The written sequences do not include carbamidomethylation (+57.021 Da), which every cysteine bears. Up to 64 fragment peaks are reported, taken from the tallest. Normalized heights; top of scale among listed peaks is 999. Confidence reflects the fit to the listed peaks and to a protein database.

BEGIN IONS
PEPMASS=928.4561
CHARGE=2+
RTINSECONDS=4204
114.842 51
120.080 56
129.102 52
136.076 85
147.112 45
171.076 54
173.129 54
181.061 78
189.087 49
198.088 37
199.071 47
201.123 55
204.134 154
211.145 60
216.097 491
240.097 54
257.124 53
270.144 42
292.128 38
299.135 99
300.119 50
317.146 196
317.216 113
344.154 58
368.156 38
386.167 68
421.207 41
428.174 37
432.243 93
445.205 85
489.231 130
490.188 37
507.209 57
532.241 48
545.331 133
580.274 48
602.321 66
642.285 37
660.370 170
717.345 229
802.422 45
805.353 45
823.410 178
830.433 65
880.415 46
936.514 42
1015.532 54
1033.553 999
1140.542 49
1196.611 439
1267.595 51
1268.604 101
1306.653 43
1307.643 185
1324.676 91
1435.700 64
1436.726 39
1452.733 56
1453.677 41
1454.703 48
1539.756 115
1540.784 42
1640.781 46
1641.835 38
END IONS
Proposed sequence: SQTSQQYPLYDLDLGK, probability 0.99
Precursor error: -1.2 ppm | Share of listed intensity explained: 78% | Backbone bonds with an ion: 13 of 15 | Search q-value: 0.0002 | Source protein: Desmoplakin (DSP, P15924) | Protein positions: 840-855 | Protein's organism: Homo sapiens | Neutral mass: 1854.898 Da
Peaks accounted for:
* 147.112 = y1
* 204.134 = y2
* 317.216 = y3
* 432.243 = y4
* 545.331 = y5
* 823.410 = y7
* 936.514 = y8
* 1033.553 = y9
* 1196.611 = y10
* 1324.676 = y11
* 1452.733 = y12
* 1539.756 = y13
* 216.097 = b2
* 317.146 = b3
* 532.241 = b5
* 129.102 = y1-H2O
* 1015.532 = y9-H2O
* 1306.653 = y11-H2O
* 1307.643 = y11-NH3
* 1435.700 = y12-NH3
* 198.088 = b2-H2O
* 199.071 = b2-NH3
* 299.135 = b3-H2O
* 300.119 = b3-NH3
* 386.167 = b4-H2O
* 642.285 = b6-H2O
* 805.353 = b7-H2O
* 171.076 = internal TS-H2O
* 189.087 = internal TS
* 211.145 = internal PL
* 257.124 = internal QQ
* 292.128 = internal QY
* 344.154 = internal SQQ
* 445.205 = internal QTSQ
* 489.231 = internal PLYD
* 507.209 = internal YDLD
* 602.321 = internal PLYDL
* 717.345 = internal PLYDLD
* 136.076 = immonium Y

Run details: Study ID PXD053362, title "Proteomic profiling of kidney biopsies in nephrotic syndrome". The sample was obtained from Homo sapiens. Kidney biopsies from children and adults with idiopathic nephrotic syndrome, classified as minimal change disease or focal segmental glomerulosclerosis across three age groups, were laser-microdissected into glomeruli and tubulointerstitium and analysed by label-free proteomics. The aim was to find proteomic patterns related to histological pattern and age. FFPE biopsy sections laser-microdissected (glomeruli, tubulointerstitium); SDS lysis with ultrasonication, S-Trap trypsin digestion, Oligo R3 desalting; nanoLC on CSH C18 column with UltiMate 3000 coupled to Orbitrap Exploris 480, label-free DDA, MaxQuant. Experimental condition: material: laser-microdissected kidney biopsy tissue (FFPE); clinical group: idiopathic nephrotic syndrome. Digested with trypsin. The fragmentation method was HCD, and the measurements were made on Orbitrap Exploris 480.